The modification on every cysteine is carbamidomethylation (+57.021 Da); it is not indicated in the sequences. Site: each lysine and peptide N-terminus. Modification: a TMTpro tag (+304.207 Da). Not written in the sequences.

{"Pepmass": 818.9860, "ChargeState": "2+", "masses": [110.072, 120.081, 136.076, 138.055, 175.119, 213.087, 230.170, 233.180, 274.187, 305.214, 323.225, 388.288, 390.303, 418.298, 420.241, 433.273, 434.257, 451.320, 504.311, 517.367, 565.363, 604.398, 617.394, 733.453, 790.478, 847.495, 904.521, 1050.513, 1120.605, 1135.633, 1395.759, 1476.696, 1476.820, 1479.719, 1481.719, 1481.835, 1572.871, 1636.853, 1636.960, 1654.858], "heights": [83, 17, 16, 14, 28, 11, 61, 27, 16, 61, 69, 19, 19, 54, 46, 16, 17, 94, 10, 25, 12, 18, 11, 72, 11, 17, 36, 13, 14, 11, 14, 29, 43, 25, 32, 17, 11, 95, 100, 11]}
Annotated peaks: 451.320: y(1) +K | 565.363: y(2) +N | 733.453: y(4) +PA | 847.495: y(5) +N | 1120.605: y(7) +SW | 418.298: b(1) +I | 517.367: b(2) +V | 604.398: b(3) +S | 790.478: b(4) +W | 904.521: b(5) +N | 390.303: a(1) | 1636.960: precursor | 305.214: tag ion
Possible peptides: {"IVSWNPANK": "secure, 99%"}
Mods: only the fixed ones
Elemental formula: C63[13C]14H123N15[15N]4O19
Calculated mass: 1635.9594 Da
Mass error: -1.2 ppm
Bond coverage: 7 of 8
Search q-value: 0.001
Species: Python bivittatus
Stretches of unproven order: P6-A7

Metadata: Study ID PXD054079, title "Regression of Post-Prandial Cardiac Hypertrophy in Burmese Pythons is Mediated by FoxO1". The sample was taken from Python bivittatus. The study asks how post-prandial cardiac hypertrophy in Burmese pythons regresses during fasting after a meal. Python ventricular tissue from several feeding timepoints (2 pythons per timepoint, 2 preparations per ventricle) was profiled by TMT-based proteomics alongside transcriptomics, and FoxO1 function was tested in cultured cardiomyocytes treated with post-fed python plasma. The sample: material: heart ventricle tissue; mixed: pooled feeding timepoints (TMT multiplex). Proteins were proteolysed with trypsin. The experiment used Q Exactive HF-X as its mass spectrometer. The peak lists were processed by MaxQuant, which moves fragments of known charge to their 1+ m/z.